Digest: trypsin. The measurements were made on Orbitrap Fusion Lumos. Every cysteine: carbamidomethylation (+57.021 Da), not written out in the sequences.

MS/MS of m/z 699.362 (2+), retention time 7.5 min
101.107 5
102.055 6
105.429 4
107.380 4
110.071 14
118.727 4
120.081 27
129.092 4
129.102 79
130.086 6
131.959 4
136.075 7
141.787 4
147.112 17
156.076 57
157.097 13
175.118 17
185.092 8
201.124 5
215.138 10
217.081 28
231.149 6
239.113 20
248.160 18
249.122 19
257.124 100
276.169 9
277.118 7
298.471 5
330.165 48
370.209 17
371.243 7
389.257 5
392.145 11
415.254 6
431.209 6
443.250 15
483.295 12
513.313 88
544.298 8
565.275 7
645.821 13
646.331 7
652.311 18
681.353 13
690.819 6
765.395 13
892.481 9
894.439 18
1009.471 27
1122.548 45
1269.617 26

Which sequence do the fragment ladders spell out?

The precursor ion (m/z 699.362, charge 2+) has a neutral mass of 1396.709 Da.

The y series is read from the C-terminus and starts from water plus a proton (19.018):
y1 147.112: +128.094 = K
y2 248.160: +101.048 = T
y? 652.311: +404.151 = a gap of unknown composition
y? 765.395: +113.084 = L/I
y? 894.439: +129.044 = E
y? 1009.471: +115.032 = D
y? 1122.548: +113.077 = L/I
y? 1269.617: +147.069 = F
Gap from the last y ion to MH+: 128.10 = K

The b series is read from the N-terminus and starts from a proton (1.007):
b2 276.169: +275.162 = a gap consistent with F + K
b3 389.257: +113.088 = L/I

Reading, N- to C-terminus: KFLDEL[gap 404.151]TK (unresolved stretches are given as masses). L is written for L/I.

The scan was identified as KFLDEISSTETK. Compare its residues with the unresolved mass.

Gap 404.151 -> SSTE (404.154)
Peptide mass: 1396.709 Da (calculated).

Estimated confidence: very strong
Ion assignments: y1-H2O = 129.102, EIS internal = 330.165, y10 = 1122.548, imm. F = 120.081, y9 = 1009.471, y11 = 1269.617, y6 = 652.311, y2 = 248.160, y8 = 894.439, y1 = 147.112, y7 = 765.395, b2 = 276.169, b3-H2O = 371.243, y1-NH3 = 130.086, imm. E = 102.055, a1 = 101.107, b3 = 389.257